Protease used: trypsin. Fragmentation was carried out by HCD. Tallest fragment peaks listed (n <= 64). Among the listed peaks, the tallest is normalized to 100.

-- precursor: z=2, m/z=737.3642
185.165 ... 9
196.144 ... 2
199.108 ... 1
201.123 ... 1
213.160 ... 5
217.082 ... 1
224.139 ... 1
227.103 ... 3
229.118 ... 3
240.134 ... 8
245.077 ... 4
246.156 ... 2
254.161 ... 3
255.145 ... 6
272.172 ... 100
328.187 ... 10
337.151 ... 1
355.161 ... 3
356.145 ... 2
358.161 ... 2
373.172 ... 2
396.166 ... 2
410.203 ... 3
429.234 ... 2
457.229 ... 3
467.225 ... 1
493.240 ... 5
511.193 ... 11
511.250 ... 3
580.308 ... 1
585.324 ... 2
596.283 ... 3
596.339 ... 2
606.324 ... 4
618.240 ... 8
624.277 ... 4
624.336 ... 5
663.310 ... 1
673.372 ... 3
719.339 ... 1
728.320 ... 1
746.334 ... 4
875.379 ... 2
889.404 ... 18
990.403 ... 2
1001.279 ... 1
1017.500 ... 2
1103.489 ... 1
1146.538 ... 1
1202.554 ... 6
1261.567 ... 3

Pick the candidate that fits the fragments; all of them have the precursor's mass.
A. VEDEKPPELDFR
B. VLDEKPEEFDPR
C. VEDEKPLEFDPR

Option B. b and y ions matched: 1 for A, 11 for B and 4 for C.

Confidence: very strong, 99%
Ion assignments: 185.165 [a2]; 199.108 [internal PE-CO]; 201.123 [internal LD-CO]; 213.160 [b2]; 217.082 [internal DE-CO]; 227.103 [internal PE]; 229.118 [internal LD]; 245.077 [internal DE]; 254.161 [y2-H2O]; 255.145 [y2-NH3]; 272.172 [y2]; 328.187 [b3]; 355.161 [internal DEK-H2O]; 356.145 [internal PEE]; 358.161 [internal LDE]; 373.172 [internal DEK]; 429.234 [a4]; 457.229 [b4]; 585.324 [b5]; 618.240 [internal PEEFD]; 663.310 [y5]; 889.404 [y7]; 1017.500 [y8]; 1146.538 [y9]; 1202.554 [b10]; 1261.567 [y10]